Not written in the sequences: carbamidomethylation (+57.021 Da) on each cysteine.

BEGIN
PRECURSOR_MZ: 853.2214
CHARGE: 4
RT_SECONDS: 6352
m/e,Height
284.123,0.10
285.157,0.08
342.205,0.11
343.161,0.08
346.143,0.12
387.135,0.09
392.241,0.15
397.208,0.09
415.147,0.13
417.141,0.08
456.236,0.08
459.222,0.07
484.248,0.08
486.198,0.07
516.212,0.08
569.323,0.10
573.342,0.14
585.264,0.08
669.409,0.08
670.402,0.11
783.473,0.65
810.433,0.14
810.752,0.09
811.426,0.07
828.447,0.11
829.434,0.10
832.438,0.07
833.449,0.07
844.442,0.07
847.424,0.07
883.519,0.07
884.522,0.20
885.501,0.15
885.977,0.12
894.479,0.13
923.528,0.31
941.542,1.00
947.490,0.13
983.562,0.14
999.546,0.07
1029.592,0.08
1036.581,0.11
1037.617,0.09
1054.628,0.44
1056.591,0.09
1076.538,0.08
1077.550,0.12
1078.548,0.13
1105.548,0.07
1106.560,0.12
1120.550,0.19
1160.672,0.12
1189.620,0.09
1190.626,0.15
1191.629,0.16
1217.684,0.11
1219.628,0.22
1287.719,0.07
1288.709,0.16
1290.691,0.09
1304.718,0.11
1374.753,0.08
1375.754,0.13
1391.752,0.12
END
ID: LIDAGVTGTILLGNIGNPEGLSSYIGTPLGEIVR
Match probability: 90%
Modifications: none; Precursor mass error: +1.8 ppm; Intensity explained: 53%; Precursor neutral mass: 3408.856 Da; Residues the ladder does not order: L1-D3, A4-V6, T7-T9, L12-N17, P18-L21, Y24-G26, P28-L29, G30-R34
Ion assignments: 941.54: b10, 783.47: y7, 1054.63: b11, 923.53: b10-H2O, 884.52: y8, 392.24: y7++, 810.43: b9-H2O, 573.34: y5, 1375.75: y13-NH3 isotope, 894.48: y17++, 885.98: y17-NH3++, 1391.75: y13, 1217.68: y11, 828.45: b9, 342.21: b3, 1304.72: y12, 284.12: int. PEG, 569.32: b6, 1037.62: y10-NH3, 397.21: int. PEGL, 285.16: int. LGN, 1374.75: y13-NH3, 343.16: int. DAGV, 1287.72: y12-NH3

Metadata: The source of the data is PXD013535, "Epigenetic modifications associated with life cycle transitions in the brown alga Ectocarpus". The sample was prepared from Ectocarpus siliculosus. Recorded for this sample: strain: Ec32; material: histones from isolated nuclei; extract: acid-extracted histones, SDS-PAGE gel band, protease digest. The peptides result from digestion with trypsin. Tandem mass spectra were obtained on Q Exactive HF-X by means of HCD fragmentation.